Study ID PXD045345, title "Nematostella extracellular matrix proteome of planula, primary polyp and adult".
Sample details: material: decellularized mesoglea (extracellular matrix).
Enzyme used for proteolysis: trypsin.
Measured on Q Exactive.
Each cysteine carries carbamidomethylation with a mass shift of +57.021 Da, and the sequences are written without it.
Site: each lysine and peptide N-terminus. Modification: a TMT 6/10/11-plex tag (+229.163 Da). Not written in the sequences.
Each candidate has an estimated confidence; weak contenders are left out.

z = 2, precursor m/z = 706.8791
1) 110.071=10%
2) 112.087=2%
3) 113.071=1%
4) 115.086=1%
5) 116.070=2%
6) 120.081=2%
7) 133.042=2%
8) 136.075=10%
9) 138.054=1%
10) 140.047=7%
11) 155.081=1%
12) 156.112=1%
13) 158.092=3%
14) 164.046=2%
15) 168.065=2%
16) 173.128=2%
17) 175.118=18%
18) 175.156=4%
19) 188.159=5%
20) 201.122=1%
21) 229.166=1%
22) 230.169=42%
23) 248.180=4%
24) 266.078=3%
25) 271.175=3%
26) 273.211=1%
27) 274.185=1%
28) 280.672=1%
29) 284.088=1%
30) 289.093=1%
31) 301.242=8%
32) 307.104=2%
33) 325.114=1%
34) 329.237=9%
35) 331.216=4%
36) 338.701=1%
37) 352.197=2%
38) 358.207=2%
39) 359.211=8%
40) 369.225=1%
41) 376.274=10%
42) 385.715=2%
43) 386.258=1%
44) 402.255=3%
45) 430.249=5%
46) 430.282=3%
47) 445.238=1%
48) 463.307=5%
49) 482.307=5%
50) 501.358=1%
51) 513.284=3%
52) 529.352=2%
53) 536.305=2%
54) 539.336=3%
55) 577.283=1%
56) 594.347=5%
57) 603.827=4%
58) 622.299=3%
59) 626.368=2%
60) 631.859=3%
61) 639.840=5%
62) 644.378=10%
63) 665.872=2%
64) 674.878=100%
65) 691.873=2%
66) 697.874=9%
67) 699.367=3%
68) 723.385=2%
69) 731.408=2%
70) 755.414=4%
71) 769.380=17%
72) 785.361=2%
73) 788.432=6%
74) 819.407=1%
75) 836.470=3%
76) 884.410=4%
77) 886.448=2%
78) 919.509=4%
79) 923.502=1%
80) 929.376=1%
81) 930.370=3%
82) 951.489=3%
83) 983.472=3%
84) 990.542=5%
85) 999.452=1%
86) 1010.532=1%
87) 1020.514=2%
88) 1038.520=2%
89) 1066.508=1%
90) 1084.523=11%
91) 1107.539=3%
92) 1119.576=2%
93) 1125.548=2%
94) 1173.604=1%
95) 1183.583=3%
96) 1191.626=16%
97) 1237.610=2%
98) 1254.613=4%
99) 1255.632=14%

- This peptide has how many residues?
  11 residues in total.

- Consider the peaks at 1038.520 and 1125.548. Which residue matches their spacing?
  Taking the difference yields 87.028, in agreement with serine (S), residue mass 87.032.

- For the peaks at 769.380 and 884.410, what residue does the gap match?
  A gap of 115.030 fits aspartate (D), residue mass 115.027.

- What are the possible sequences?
  VTVDSGYSSIR (confidence 0.99)

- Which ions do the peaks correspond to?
  112.09 [imm(R-NH3)], 136.08 [imm(Y)], 158.09 [y1-NH3], 175.12 [y1], 230.17 [whole tag], 271.18 [y2-NH3], 301.24 [a1], 329.24 [b1], 358.21 [y3-NH3], 430.28 [b2], 445.24 [y4-NH3], 501.36 [a3], 529.35 [b3], 626.37 [b4-H2O], 644.38 [b4], 697.87 [prec-H2O++], 731.41 [b5], 769.38 [y7], 788.43 [b6], 884.41 [y8], 923.50 [a7], 951.49 [b7], 983.47 [y9], 1010.53 [a8], 1020.51 [b8-H2O], 1038.52 [b8], 1066.51 [y10-H2O], 1084.52 [y10], 1107.54 [b9-H2O], 1125.55 [b9]

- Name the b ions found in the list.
  b1, b2, b3, b4, b5, b6, b7, b8 and b9.

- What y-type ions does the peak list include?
  y1, y7, y8, y9 and y10.